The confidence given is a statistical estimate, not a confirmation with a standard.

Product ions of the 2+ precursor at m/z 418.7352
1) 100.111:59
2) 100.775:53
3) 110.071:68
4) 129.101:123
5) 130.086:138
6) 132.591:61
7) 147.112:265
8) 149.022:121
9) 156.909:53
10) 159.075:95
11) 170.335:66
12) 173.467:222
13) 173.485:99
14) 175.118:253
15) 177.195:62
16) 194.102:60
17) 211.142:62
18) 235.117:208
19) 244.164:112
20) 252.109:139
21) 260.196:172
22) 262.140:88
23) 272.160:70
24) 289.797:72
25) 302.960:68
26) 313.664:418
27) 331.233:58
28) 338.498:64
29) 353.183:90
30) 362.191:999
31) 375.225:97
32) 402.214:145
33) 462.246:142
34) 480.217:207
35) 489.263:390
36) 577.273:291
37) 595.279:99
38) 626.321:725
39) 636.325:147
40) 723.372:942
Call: IPHNLDK (confidence 99%)
Formula: C37H61N11O11 | Calculated mass: 835.4552 Da | Precursor error: +0.8 ppm | Bonds covered: 6 of 6 | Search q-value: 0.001 | Source protein: Acetyl-CoA/biotin carboxylase (cut6, B6K3W9) | Protein's organism: Schizosaccharomyces japonicus
What each peak is:
110.071,imm(H)
129.101,y1-H2O
130.086,y1-NH3
147.112,y1
211.142,b2
235.117,internal-PH
252.109,internal-HN
262.140,y2
313.664,y5(2+)
353.183,y6-H2O(2+)
362.191,y6(2+)
375.225,y3
462.246,b4
480.217,internal-HNLD
489.263,y4
577.273,internal-PHNLD
626.321,y5
723.372,y6

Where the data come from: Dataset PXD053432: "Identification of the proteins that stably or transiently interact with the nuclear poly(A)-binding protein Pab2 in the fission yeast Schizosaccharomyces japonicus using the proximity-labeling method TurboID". This one is from Schizosaccharomyces japonicus. Recorded for this sample: material: vegetative cells; genotype: Pab2-TurboID fusion; treatment: bait: Pab2-TurboID proximity labeling; extract: streptavidin enrichment of biotinylated proteins. Enzyme used for proteolysis: trypsin. Fragmentation was carried out by HCD, with Orbitrap Fusion as the instrument.